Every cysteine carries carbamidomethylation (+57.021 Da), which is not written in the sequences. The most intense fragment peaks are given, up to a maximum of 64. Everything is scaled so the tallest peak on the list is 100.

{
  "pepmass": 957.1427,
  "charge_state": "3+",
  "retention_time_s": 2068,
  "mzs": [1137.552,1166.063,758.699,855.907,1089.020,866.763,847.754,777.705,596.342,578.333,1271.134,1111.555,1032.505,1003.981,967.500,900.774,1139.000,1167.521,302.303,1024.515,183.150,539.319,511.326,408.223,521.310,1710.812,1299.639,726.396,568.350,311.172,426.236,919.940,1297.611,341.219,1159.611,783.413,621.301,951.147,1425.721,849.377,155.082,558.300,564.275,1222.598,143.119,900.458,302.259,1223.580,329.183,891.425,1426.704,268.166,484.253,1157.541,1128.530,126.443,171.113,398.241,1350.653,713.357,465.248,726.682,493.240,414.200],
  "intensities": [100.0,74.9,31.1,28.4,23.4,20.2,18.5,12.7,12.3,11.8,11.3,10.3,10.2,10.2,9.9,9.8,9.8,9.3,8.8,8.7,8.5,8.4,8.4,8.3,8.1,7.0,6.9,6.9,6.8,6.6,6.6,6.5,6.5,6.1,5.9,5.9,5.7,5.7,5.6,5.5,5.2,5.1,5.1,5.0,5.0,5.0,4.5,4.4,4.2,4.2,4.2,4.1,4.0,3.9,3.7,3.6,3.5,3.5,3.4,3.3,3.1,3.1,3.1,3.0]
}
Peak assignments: 1137.552 [y26²⁺], 1166.063 [y27²⁺], 855.907 [y19²⁺], 1089.020 [y25²⁺], 866.763 [y30³⁺], 596.342 [b7], 578.333 [b7-H2O], 1271.134 [y29²⁺], 1111.555 [y13], 1032.505 [y24²⁺], 1003.981 [y23²⁺], 967.500 [y11], 1024.515 [y12], 539.319 [b6], 511.326 [a6], 408.223 [b5-H2O], 521.310 [b6-H2O], 1710.812 [y19], 1299.639 [y30²⁺], 726.396 [y8], 568.350 [a7], 311.172 [b4-H2O], 426.236 [b5], 919.940 [y21²⁺], 1297.611 [y15], 1159.611 [b14], 783.413 [y9], 951.147 [p-H2O³⁺], 1425.721 [y16], 155.082 [int GP], 558.300 [y6], 1222.598 [y28²⁺], 143.119 [a2], 1223.580 [y14-NH3], 329.183 [b4], 891.425 [y20²⁺], 1426.704 [b17-H2O], 268.166 [int GPI], 484.253 [y11²⁺], 1157.541 [y27-NH3²⁺], 1128.530 [y26-H2O²⁺], 171.113 [b2], 398.241 [a5], 713.357 [y16²⁺], 493.240 [int PP[+15.9949]GPAG], 414.200 [int P[+15.9949]GDK]
Sequence: GLTGPIGPP[+15.9949]GPAGAP[+15.9949]GDKGESGPSGPAGPTGAR (75%)

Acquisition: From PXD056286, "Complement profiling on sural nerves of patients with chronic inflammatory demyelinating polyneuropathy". This sample is of Homo sapiens origin. Sample details: material: sural nerve. The proteins were cleaved with trypsin. For these measurements the instrument was Q Exactive HF and fragmentation was done by HCD.